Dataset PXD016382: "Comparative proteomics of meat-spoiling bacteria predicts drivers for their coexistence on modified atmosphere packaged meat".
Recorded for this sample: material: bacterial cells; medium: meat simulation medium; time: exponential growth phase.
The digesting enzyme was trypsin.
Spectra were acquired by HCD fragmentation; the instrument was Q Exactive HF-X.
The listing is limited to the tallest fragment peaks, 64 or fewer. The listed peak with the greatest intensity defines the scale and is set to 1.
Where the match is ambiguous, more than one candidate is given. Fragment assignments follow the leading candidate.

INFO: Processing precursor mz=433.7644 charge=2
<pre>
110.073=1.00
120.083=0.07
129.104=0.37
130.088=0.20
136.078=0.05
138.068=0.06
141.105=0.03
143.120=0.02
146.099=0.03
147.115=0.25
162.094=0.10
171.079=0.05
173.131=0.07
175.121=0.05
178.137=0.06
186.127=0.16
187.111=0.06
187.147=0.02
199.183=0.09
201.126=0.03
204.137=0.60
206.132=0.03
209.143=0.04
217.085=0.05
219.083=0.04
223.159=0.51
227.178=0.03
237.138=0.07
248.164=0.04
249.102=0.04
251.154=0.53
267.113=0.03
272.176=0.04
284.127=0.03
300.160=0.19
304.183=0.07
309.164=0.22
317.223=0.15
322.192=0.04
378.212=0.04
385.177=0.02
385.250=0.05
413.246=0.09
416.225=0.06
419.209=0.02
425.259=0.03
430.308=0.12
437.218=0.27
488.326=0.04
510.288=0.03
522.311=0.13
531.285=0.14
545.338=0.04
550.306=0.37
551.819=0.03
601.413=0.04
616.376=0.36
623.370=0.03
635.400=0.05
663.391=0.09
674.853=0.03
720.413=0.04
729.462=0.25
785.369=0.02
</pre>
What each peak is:
mz,ion
147.115,y1 +K
204.137,y2 +G
317.223,y3 +L
430.308,y4 +L
545.338,y5 +D
616.376,y6 +A
729.462,y7 +L
251.154,b2 +HL
322.192,b3 +A
437.218,b4 +D
550.306,b5 +L
663.391,b6 +L
720.413,b7 +G
129.104,y1-H2O
130.088,y1-NH3
186.127,y2-H2O
187.111,y2-NH3
304.183,b3-H2O
419.209,b4-H2O
223.159,a2
522.311,a5
635.400,a6
199.183,internal-LL-CO
227.178,internal-LL
300.160,internal-LAD
413.246,internal-LADL
110.073,immonium H
Likeliest peptide: HLADLLGK [very strong, 99%]
Modifications: none
Formula: C39H67N11O11
Bonds covered: 7 of 7
Organism: Brochothrix thermosphacta
Measured neutral mass: 865.514 Da